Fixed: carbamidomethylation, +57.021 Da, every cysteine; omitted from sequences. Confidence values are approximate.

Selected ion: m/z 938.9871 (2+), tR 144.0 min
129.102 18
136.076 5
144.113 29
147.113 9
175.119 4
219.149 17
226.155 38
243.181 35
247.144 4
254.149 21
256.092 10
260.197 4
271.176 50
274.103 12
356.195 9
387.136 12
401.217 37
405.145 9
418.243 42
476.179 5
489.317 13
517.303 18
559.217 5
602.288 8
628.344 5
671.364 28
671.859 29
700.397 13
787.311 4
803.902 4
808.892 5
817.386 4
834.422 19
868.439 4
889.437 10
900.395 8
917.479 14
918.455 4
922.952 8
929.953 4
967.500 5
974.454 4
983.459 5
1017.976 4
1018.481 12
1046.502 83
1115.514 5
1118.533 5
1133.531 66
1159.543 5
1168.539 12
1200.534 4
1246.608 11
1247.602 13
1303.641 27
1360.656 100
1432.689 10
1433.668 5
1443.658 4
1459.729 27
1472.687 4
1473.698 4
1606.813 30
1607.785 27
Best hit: [Carbamyl]-KVFVGGLSPDTSEEQIK - possible, 60% / K[Carbamyl]VFVGGLSPDTSEEQIK - possible, 40%
Localization is not certain.
Protein match: Heterogeneous nuclear ribonucleoprotein D-like (HNRNPDL, O14979); Location: 234-250
Peak annotations (top candidate): 147.113: y1, 260.197: y2, 834.422: y7, 1046.502: y9, 1133.531: y10, 1246.608: y11, 1303.641: y12, 1459.729: y14, 1606.813: y15, 803.902: y15^2+, 271.176: b2, 418.243: b3, 1360.656: b13, 129.102: y1-H2O, 817.386: y7-NH3, 1115.514: y10-H2O, 254.149: b2-NH3, 401.217: b3-NH3, 1472.687: b14-NH3, 144.113: a1, 243.181: a2, 219.149: int VF-CO, 247.144: int VF, 1247.602: y11 isotope, 1473.698: b14-NH3 isotope

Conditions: Organism of origin: Homo sapiens. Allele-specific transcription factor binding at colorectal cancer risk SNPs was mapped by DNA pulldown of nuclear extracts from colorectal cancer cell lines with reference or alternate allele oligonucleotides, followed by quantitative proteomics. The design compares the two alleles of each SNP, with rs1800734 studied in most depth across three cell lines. Conditions of this sample: strain: LoVo. For digestion, trypsin was used. The experiment used HCD for fragmentation.